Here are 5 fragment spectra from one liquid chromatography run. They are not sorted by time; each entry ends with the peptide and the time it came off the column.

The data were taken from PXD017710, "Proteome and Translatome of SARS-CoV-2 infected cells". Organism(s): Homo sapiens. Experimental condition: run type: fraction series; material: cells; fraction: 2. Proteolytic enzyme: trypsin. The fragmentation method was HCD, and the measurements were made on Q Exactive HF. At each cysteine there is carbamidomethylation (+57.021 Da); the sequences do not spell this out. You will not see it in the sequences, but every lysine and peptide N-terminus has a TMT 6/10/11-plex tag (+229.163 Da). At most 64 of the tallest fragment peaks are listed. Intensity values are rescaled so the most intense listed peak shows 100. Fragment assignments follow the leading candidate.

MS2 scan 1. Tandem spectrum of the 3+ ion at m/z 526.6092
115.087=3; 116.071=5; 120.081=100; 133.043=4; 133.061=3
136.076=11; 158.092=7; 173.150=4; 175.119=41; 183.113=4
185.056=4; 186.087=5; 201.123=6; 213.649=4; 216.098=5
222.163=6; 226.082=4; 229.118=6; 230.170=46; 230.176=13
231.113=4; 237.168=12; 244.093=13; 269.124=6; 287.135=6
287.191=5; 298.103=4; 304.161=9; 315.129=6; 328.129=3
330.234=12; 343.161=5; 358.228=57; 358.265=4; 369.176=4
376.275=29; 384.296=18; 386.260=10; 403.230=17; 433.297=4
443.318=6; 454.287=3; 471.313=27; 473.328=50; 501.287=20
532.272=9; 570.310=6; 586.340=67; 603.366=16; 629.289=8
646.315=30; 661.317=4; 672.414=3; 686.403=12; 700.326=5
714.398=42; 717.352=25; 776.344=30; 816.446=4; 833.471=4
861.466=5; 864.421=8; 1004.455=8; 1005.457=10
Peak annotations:
  175.12 y1 +R
  304.16 y2 +E
  403.23 y3 +V
  532.27 y4 +E
  646.32 y5 +N
  717.35 y6 +A
  864.42 y7 +F
  358.23 b1 +Q
  471.31 b2 +I
  586.34 b3 +D
  714.40 b4 +Q
  861.47 b5 +F
  158.09 y1-NH3
  287.14 y2-NH3
  629.29 y5-NH3
  700.33 y6-NH3
  454.29 b2-NH3
  330.23 a1
  443.32 a2
  686.40 a4
  833.47 a5
  186.09 int AN
  201.12 int ID-CO
  216.10 int DQ-CO
  229.12 int ID
  244.09 int DQ
  315.13 int ANE
  343.16 int NEV
  120.08 immonium F
  230.17 intact tag
Potential peptides: {"QIDQFANEVER": "almost certain"}
Likely co-fragmented peptide: GVDCDIDVPK, 3+, precursor 525.95. Ions: y1 376.28, b2 386.26, y2 473.33, b3 501.29, b4 661.32, b5 776.34, b7 1004.46
tR = 62.6 min

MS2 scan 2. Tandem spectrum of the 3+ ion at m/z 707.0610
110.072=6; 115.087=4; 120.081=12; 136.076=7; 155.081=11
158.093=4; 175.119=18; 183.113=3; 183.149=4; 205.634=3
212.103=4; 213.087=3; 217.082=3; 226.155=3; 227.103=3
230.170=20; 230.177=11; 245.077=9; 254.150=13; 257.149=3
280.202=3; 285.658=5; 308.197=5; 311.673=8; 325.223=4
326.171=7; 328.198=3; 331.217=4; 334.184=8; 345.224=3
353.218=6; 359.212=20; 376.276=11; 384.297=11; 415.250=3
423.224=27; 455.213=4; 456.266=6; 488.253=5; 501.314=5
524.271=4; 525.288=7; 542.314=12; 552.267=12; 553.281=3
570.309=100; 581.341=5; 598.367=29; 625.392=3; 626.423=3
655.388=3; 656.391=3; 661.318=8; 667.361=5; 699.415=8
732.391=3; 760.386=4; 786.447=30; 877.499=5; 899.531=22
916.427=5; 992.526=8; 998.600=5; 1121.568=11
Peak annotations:
  175.12 y1 +R
  345.22 y3 +VA
  501.31 y5 +GV
  598.37 y6 +P
  699.42 y7 +T
  786.45 y8 +S
  899.53 y9 +I
  998.60 y10 +V
  359.21 b1 +E
  456.27 b2 +P
  570.31 b3 +N
  667.36 b4 +P
  877.50 b6 +PI
  992.53 b7 +D
  1121.57 b8 +E
  158.09 y1-NH3
  328.20 y3-NH3
  581.34 y6-NH3
  553.28 b3-NH3
  331.22 a1
  542.31 a3
  155.08 int PG
  212.10 int PN
  217.08 int DE-CO
  245.08 int DE
  254.15 int PGV
  308.20 int PPI
  326.17 int PID
  353.22 int PGVV
  423.22 int PPID
  455.21 int PIDE
  552.27 int PPIDE
  230.17 intact tag
Potential peptides: {"EPNPPIDEVISTPGVVAR": "almost certain"}
tR = 95.6 min

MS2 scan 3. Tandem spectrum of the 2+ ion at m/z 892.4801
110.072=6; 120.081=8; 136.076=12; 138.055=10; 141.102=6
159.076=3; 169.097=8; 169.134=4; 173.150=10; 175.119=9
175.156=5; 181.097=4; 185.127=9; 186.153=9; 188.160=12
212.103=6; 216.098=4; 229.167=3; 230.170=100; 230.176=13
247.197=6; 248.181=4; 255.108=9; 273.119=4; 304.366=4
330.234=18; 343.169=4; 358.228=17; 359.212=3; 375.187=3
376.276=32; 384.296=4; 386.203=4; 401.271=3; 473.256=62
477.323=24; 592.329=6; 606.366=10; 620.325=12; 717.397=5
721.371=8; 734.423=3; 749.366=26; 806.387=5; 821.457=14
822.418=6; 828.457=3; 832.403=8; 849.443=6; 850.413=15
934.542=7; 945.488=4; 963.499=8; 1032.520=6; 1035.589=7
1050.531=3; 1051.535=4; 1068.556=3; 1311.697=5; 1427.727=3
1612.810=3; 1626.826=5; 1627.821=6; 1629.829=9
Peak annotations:
  376.28 y1 +K
  477.32 y2 +T
  606.37 y3 +E
  734.42 y4 +Q
  821.46 y5 +S
  934.54 y6 +L
  1035.59 y7 +T
  1311.70 y9 +FE
  358.23 b1 +Q
  473.26 b2 +D
  620.33 b3 +F
  749.37 b4 +E
  850.41 b5 +T
  963.50 b6 +L
  1050.53 b7 +S
  717.40 y4-NH3
  832.40 b5-H2O
  945.49 b6-H2O
  1032.52 b7-H2O
  330.23 a1
  592.33 a3
  721.37 a4
  822.42 a5
  216.10 int SQ
  120.08 immonium F
  230.17 intact tag
Potential peptides: {"QDFETLSQETK": "almost certain"}
tR = 63.0 min

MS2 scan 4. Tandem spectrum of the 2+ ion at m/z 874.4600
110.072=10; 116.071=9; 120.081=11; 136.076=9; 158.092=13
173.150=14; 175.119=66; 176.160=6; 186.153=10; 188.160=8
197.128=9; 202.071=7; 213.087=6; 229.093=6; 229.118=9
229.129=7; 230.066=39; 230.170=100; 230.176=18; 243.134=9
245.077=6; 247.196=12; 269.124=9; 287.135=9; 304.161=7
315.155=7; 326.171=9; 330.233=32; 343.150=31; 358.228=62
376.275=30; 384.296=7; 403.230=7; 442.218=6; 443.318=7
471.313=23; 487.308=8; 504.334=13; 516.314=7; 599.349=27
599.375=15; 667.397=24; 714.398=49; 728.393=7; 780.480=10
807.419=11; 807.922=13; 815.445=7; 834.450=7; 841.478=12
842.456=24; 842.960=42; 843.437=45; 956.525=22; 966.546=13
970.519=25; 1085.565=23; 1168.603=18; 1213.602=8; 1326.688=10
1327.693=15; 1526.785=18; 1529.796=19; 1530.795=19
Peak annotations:
  175.12 y1 +R
  304.16 y2 +E
  403.23 y3 +V
  516.31 y4 +L
  358.23 b1 +Q
  471.31 b2 +L
  599.38 b3 +Q
  714.40 b4 +D
  843.44 b5 +E
  956.53 b6 +L
  1085.57 b7 +E
  158.09 y1-NH3
  287.14 y2-NH3
  599.35 y5-CH4SO
  728.39 y6-CH4SO
  841.48 y7-CH4SO
  970.52 y8-CH4SO
  1213.60 y10-CH4SO
  1326.69 y11-CH4SO
  1168.60 b8-CH4SO
  330.23 a1
  443.32 a2
  815.45 a5
  842.46 p-CH4SO 2+
  230.17 intact tag
  842.96 p-CH4SO 2+ isotope
  1327.69 y11-CH4SO isotope
Potential peptides: {"QLQDELEM[Oxidation]LVER": "almost certain"}
tR = 117.0 min

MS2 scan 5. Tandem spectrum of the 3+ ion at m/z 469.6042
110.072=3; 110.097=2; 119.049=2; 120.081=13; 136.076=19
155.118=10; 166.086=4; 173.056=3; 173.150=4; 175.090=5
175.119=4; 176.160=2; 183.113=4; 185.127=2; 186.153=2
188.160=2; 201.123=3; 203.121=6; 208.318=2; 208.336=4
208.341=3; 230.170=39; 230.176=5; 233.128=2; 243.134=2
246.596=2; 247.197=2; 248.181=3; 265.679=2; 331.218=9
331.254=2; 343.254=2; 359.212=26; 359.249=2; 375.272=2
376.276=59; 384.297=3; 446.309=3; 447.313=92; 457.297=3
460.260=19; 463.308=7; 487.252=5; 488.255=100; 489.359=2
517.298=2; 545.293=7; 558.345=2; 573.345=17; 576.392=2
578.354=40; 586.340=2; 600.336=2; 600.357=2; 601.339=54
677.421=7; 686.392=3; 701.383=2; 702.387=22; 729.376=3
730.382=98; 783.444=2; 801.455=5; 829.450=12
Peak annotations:
  376.28 y1 +K
  447.31 y2 +A
  578.35 y3 +M
  677.42 y4 +V
  359.21 b1 +E
  488.26 b2 +E
  601.34 b3 +I
  730.38 b4 +E
  829.45 b5 +V
  359.25 y1-NH3
  331.22 a1
  460.26 a2
  573.35 a3
  702.39 a4
  801.46 a5
  243.13 int EI
  230.17 intact tag
Potential peptides: {"EEIEVMAK": "almost certain"}
tR = 64.3 min